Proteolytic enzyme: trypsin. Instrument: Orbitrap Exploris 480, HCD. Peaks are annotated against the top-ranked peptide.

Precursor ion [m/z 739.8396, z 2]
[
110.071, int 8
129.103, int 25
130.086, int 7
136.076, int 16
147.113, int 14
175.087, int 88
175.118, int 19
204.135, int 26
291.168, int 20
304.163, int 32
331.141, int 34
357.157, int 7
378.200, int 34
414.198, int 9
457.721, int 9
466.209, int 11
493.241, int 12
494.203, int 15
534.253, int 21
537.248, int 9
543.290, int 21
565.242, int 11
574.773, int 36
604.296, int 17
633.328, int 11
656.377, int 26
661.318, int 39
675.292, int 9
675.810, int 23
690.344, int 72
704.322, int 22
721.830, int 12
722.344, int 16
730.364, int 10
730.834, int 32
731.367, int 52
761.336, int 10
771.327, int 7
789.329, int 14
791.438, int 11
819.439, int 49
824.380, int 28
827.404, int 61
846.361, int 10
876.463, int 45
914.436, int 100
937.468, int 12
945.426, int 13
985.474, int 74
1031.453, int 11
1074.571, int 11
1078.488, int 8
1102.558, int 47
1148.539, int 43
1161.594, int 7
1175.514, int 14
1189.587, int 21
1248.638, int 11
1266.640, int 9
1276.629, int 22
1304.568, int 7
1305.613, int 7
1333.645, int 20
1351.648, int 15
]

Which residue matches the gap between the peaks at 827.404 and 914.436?
The separation is 87.032, consistent with serine (S) at residue mass 87.032.

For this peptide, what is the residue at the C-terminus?
Arginine, R.

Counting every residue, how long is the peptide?
13 residues long.

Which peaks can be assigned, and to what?
175.118: y1 +R
304.163: y2 +E
534.253: y4 +TE
633.328: y5 +V
690.344: y6 +G
827.404: y7 +H
914.436: y8 +S
457.721: y8++
985.474: y9 +A
493.241: y9++
1148.539: y10 +Y
574.773: y10++
675.810: y11++ +W[+15.9949]
704.322: y12++ +G
331.141: b3 +AGW[+15.9949]
494.203: b4 +Y
565.242: b5 +A
789.329: b7 +SH
846.361: b8 +G
945.426: b9 +V
1175.514: b11 +TE
1304.568: b12 +E
771.327: b7-H2O
466.209: a4
537.248: a5
761.336: a7
730.834: p-H2O++
110.071: imm(H)
136.076: imm(Y)

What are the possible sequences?
AGW[+15.9949]YASHGVTEER - 0.90

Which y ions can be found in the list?
y1, y2, y4, y5, y6, y7, y8, y9, y10, y11 and y12.

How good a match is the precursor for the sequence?
That is an error of +4.1 ppm, since the calculated m/z is 739.8366.

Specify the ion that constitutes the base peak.
Identity of m/z 914.436: y8 - the last 8 residues (SHGVTEER), charge 1+.

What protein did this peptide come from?
Uncharacterized protein (Dvul_2932, A0A0H3ADI3, Nitratidesulfovibrio vulgaris), residues 83 to 95.